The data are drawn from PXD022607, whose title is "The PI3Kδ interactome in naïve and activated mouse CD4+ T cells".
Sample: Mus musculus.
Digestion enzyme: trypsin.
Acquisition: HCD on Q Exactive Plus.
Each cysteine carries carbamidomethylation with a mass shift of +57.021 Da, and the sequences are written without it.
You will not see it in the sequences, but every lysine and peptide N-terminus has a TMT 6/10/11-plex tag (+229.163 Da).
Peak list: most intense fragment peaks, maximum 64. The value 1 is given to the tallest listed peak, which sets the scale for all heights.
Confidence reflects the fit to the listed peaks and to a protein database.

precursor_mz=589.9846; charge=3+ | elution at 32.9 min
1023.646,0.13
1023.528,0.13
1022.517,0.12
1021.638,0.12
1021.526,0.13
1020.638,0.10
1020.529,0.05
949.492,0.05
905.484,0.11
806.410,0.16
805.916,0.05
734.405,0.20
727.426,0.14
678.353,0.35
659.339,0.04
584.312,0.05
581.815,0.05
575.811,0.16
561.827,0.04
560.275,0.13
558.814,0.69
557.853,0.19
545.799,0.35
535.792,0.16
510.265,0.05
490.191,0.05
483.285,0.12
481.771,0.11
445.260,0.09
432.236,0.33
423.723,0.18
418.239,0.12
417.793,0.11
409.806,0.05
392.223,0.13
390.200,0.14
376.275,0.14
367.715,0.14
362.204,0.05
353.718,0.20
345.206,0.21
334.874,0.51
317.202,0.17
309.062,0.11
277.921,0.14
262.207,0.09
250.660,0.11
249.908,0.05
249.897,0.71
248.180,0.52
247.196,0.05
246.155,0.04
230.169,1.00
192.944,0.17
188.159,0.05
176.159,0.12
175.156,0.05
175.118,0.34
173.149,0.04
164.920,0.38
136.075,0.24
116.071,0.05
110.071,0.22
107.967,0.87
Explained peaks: 175.118 y1 +R | 510.265 y4 +YAT | 678.353 y6 +PA | 806.410 y7 +Q | 905.484 y8 +V | 250.660 b2²⁺ +RN | 367.715 b4²⁺ +PH | 432.236 b5²⁺ +E | 481.771 b6²⁺ +V | 545.799 b7²⁺ +Q | 483.285 b2-NH3 | 423.723 b5-NH3²⁺ | 584.312 precursor-NH3³⁺ | 110.071 imm(H) | 136.075 imm(Y) | 230.169 tag ion
ID: RNPHEVQPAYATR, firm
Elemental formula: C74[13C]4H123N24[15N]O22
Theoretical neutral mass: 1766.9379 Da
Mass error: -3.4 ppm
Protein match: Egl nine homolog 1 (Egln1, Q91YE3)
Protein positions: 348-360
Species: Mus musculus
Measured neutral mass: 1766.932 Da